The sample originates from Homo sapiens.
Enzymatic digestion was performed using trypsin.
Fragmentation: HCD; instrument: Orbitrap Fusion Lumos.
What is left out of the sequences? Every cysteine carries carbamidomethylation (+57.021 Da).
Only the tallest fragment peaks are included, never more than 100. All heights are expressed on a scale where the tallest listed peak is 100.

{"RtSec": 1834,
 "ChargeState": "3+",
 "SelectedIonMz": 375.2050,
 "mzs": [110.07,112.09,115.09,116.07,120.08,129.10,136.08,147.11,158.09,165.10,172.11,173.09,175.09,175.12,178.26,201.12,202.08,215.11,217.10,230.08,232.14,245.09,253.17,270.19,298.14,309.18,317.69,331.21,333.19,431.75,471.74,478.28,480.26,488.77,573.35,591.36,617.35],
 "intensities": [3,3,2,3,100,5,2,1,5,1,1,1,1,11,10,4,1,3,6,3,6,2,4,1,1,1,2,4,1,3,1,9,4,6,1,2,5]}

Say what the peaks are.
175.12 [y1 +R] | 232.14 [y2 +G] | 331.21 [y3 +V] | 478.28 [y4 +F] | 317.69 [y5++ +R] | 431.75 [y7++ +DL] | 488.77 [y8++ +N] | 158.09 [y1-NH3] | 215.11 [y2-NH3] | 617.35 [y5-NH3] | 309.18 [y5-NH3++] | 480.26 [y8-NH3++] | 245.09 [b2-NH3] | 202.08 [int ND-CO] | 230.08 [int ND] | 270.19 [int LR] | 112.09 [imm(R-NH3)] | 120.08 [imm(F)]

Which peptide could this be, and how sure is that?
FNDLRFVGR
Certainty: confident, 99%

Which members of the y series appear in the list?
y1, y2, y3, y4, y5, y7 and y8.

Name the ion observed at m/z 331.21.
That peak, m/z 331.21, is y3: the last 3 residues (VGR), charge 1+.

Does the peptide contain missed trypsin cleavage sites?
The missed-cleavage count is 1, with no cut after R5.

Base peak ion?
What appears at m/z 120.08 is imm(F), namely the immonium ion of phenylalanine.